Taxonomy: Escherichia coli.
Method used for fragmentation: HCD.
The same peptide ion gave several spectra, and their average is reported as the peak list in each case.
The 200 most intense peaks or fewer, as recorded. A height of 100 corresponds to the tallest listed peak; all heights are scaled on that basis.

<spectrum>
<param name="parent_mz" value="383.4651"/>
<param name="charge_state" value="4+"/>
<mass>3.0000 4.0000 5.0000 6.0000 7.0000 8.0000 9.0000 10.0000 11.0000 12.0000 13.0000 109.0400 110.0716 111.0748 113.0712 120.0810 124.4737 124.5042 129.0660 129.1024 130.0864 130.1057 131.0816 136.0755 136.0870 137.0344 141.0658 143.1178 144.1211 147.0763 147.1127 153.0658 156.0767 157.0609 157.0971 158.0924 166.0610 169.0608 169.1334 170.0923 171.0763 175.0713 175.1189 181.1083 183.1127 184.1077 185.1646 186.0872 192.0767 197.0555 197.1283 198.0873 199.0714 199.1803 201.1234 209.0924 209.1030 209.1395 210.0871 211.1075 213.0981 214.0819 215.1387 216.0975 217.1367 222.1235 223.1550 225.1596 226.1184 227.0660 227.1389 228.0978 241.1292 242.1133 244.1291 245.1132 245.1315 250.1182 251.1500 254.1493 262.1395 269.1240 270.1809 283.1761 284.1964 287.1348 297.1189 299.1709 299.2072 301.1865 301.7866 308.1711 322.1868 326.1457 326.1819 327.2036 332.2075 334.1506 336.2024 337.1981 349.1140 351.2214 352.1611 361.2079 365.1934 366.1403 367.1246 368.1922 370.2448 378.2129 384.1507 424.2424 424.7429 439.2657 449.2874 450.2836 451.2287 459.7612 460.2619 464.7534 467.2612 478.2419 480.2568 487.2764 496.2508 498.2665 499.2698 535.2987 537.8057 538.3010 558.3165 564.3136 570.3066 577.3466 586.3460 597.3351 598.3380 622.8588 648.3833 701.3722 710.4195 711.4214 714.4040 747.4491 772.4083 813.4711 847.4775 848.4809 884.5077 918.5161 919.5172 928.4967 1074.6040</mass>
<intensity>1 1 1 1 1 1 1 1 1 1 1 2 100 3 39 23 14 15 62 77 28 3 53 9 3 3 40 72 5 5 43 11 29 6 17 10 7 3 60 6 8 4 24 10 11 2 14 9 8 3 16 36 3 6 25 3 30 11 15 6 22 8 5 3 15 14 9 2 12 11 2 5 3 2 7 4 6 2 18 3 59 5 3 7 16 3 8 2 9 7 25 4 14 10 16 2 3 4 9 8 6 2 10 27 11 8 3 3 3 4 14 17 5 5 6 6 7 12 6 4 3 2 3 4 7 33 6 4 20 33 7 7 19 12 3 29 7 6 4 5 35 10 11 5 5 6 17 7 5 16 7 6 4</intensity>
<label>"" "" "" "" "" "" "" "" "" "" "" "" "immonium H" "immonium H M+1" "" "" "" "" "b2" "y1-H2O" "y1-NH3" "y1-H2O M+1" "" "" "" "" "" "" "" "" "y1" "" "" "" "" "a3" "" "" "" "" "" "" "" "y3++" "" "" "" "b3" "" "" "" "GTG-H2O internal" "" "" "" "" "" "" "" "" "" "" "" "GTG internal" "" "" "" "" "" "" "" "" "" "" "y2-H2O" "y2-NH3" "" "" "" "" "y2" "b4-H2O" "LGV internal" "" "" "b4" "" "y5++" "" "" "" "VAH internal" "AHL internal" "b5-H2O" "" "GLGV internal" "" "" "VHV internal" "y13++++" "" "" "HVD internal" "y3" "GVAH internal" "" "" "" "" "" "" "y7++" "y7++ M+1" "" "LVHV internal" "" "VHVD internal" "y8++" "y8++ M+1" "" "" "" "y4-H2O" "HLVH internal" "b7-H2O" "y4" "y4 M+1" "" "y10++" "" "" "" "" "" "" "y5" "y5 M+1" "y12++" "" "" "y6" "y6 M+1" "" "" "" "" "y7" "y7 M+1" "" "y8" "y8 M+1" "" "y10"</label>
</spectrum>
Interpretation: GAGTGLGVAHLVHVDK (99%)
Modifications: none; Matched intensity: 44%; Bonds covered: 12 of 15; Protein match: Glucokinase (glk, P0A6V8); Residues: 134-149; Order not shown by the fragments: G1-A2, G5-L6, G7-V8